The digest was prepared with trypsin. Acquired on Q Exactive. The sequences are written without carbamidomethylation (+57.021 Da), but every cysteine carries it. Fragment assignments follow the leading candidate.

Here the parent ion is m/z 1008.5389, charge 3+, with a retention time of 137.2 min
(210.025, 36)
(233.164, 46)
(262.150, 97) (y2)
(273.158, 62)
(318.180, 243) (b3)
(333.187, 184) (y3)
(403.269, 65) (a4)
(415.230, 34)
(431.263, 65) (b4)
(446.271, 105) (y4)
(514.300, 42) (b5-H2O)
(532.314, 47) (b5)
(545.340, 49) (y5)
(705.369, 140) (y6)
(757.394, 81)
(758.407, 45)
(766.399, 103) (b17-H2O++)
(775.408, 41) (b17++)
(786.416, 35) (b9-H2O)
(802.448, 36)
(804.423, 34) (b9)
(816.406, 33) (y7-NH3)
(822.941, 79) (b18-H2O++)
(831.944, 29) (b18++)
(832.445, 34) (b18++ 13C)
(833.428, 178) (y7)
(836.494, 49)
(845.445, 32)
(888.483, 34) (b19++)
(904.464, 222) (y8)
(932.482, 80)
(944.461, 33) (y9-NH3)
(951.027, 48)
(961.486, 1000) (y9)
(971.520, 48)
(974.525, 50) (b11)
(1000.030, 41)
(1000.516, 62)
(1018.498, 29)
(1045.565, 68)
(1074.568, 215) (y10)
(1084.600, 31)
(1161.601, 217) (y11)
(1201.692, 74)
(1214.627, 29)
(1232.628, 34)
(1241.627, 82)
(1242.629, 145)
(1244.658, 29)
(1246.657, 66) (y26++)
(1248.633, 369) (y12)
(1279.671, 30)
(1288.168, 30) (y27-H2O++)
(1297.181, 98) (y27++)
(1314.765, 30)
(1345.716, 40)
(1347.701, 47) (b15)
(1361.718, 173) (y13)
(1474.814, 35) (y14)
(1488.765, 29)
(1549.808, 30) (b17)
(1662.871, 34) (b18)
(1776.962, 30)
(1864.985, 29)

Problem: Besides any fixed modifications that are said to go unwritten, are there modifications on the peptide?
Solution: Nope.

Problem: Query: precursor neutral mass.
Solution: In daltons, 3022.595, from (m/z − 1.00728) × 3.

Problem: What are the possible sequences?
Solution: {"VAFITGGGTGLGKGMTTLLSSLGAQCVIASR": 0.99}

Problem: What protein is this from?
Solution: 2,4-dienoyl-CoA reductase [(3E)-enoyl-CoA-producing], mitochondrial (DECR1, Q16698, Homo sapiens), residues 61 to 91.

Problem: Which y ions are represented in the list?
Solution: y2, y3, y4, y5, y6, y7, y8, y9, y10, y11, y12, y13, y14, y26 and y27.